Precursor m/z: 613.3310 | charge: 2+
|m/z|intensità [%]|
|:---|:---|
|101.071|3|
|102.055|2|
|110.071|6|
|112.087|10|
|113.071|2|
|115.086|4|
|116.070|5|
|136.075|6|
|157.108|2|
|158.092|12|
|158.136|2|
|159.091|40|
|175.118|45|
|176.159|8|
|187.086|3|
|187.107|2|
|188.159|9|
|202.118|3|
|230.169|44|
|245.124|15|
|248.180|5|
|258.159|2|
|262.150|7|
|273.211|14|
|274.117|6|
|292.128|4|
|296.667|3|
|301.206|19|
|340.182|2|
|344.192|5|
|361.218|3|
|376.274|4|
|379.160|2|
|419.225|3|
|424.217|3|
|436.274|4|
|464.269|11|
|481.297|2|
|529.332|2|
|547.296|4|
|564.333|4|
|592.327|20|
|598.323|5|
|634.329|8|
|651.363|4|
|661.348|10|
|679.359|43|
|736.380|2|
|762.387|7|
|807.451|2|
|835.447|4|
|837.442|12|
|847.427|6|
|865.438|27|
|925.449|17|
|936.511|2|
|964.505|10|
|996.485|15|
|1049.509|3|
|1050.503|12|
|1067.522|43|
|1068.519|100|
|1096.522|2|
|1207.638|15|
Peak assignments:
  175.118 y1 +R
  262.150 y2 +S
  361.218 y3 +V
  547.296 y4 +W
  634.329 y5 +S
  762.387 y6 +Q
  925.449 y7 +Y
  301.206 b1 +(+229.16)-A
  464.269 b2 +Y
  592.327 b3 +Q
  679.359 b4 +S
  865.438 b5 +W
  964.505 b6 +V
  157.108 y1-H2O
  158.092 y1-NH3
  245.124 y2-NH3
  344.192 y3-NH3
  661.348 b4-H2O
  847.427 b5-H2O
  273.211 a1
  436.274 a2
  564.333 a3
  651.363 a4
  837.442 a5
  936.511 a6
  187.107 internal VS
  274.117 internal SW
  292.128 internal YQ
  379.160 internal YQS
  101.071 immonium Q
  112.087 immonium R-NH3
  136.075 immonium Y
  159.091 immonium W
  230.169 tag ion
ID: (+229.16)-AYQSWVSR
Confidence: confident, 99%
PTMs: a TMT 6/10/11-plex tag on the N-terminus; Elemental formula: C53[13C]4H85N14[15N]O15; Calculated monoisotopic mass: 1224.6454 Da; Cleavages seen: 7 of 7; Source protein: Endothelin-converting enzyme 1 (NEMVEDRAFT_v1g157697, A7REV1); Termini: one end was not made by the enzyme; Residues the ladder does not order: none

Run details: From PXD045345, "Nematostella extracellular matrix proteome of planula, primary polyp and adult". The sample was taken from Nematostella vectensis. Conditions of this sample: material: decellularized mesoglea (extracellular matrix). Protein cleavage by trypsin. Acquisition was done on Q Exactive.